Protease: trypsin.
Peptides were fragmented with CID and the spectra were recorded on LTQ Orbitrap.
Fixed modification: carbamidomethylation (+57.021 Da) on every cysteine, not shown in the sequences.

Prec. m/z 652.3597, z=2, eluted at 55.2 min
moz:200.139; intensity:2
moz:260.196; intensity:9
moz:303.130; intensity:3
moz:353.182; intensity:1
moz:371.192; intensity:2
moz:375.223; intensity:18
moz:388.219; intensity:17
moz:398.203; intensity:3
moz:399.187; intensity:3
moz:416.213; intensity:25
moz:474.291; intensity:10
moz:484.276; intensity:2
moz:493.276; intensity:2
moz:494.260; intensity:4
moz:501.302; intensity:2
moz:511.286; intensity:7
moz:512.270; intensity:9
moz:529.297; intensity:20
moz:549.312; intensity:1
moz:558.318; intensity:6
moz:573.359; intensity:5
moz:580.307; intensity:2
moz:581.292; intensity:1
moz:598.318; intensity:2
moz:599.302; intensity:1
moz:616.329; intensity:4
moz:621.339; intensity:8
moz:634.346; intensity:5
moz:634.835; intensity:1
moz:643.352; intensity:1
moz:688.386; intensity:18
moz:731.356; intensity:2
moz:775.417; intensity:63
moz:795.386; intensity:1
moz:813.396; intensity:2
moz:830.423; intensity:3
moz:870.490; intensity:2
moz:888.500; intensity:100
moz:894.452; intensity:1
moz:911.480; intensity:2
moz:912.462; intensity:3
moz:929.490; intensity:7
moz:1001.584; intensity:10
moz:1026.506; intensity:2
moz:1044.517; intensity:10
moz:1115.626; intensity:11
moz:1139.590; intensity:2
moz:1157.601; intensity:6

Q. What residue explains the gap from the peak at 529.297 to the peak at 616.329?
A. The gap equals 87.032 and corresponds to serine (S), which has a residue mass of 87.032.

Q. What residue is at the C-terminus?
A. K (lysine).

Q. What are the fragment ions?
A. 260.196: y2+ | 375.223: y3+ | 474.291: y4+ | 573.359: y5+ | 688.386: y6+ | 775.417: y7+ | 888.500: y8+ | 1001.584: y9+ | 1115.626: y10+ | 558.318: y10++ | 303.130: b3+ | 416.213: b4+ | 529.297: b5+ | 616.329: b6+ | 731.356: b7+ | 830.423: b8+ | 929.490: b9+ | 1044.517: b10+ | 1157.601: b11+ | 870.490: y8-H2O+ | 549.312: y10-H2O++ | 398.203: b4-H2O+ | 399.187: b4-NH3+ | 511.286: b5-H2O+ | 512.270: b5-NH3+ | 598.318: b6-H2O+ | 599.302: b6-NH3+ | 813.396: b8-NH3+ | 911.480: b9-H2O+ | 912.462: b9-NH3+ | 1026.506: b10-H2O+ | 1139.590: b11-H2O+ | 388.219: a4+ | 501.302: a5+ | 643.352: precursor-H2O++

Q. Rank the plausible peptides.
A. TSNILSDVVDLK 99%

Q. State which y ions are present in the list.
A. y2, y3, y4, y5, y6, y7, y8, y9 and y10.

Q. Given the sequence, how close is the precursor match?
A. The expected m/z is 652.3588, making the error +1.3 ppm.